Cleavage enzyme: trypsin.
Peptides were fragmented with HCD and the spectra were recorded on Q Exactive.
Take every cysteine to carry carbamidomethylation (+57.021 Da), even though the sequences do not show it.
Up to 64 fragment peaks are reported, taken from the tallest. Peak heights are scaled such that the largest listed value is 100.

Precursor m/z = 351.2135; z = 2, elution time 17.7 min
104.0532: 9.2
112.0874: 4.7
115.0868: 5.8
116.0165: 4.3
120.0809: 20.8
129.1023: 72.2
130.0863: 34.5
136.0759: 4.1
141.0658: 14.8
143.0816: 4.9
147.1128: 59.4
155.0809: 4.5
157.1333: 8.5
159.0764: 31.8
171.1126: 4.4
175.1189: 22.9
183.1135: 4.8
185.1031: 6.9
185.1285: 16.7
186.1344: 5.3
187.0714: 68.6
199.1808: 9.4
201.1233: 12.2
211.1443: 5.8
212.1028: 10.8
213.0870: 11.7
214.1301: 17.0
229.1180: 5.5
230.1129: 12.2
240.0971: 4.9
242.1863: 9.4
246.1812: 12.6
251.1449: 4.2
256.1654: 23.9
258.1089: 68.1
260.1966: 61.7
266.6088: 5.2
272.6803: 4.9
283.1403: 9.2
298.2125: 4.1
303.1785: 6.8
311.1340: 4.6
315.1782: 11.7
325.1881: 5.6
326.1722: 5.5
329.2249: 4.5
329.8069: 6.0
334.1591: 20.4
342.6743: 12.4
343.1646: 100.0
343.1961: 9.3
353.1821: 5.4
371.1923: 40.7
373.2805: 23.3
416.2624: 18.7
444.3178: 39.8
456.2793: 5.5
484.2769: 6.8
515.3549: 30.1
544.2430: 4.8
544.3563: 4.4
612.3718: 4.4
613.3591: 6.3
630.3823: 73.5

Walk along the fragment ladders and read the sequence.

Precursor (2+) at m/z 351.2135: neutral mass 700.412 Da.

y series from the C-terminal end, starting value H2O + H+ (19.018):
y1 147.1128: +128.0950 = K
y2 260.1966: +113.0838 = L/I
y3 373.2805: +113.0839 = L/I
y4 444.3178: +71.0373 = A
y5 515.3549: +71.0371 = A
y6 630.3823: +115.0274 = tentatively D
The whole peptide (MH+) lies 71.04 above the last y ion, matching A

From the N-terminus, the b series, with one proton (1.007) as its origin:
b? 187.0714: +186.0641 = possibly W, or A + D, or E + G (order not shown)
b? 258.1089: +71.0375 = A

That gives A{115.0274}AALLK; these steps do not settle the rest. L = Leu or Ile.

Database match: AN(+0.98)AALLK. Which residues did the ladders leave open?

115.0274 = N(+0.98) (calculated 115.027)
Peptide mass: 700.412 Da (calculated).

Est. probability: 0.99
Fragment assignments:
mz,ion
115.0868,int(AA-CO)
129.1023,y1-H2O
130.0863,y1-NH3
143.0816,int(AA)
147.1128,y1
157.1333,int(AL-CO)
159.0764,a2
185.1285,int(AL)
187.0714,b2
230.1129,a3
240.0971,b3-H2O
242.1863,y2-H2O
256.1654,int(AAL)
258.1089,b3
260.1966,y2
298.2125,int(ALL)
311.1340,b4-H2O
371.1923,int(N(+0.98)AAL)
373.2805,y3
444.3178,y4
515.3549,y5
613.3591,y6-NH3
630.3823,y6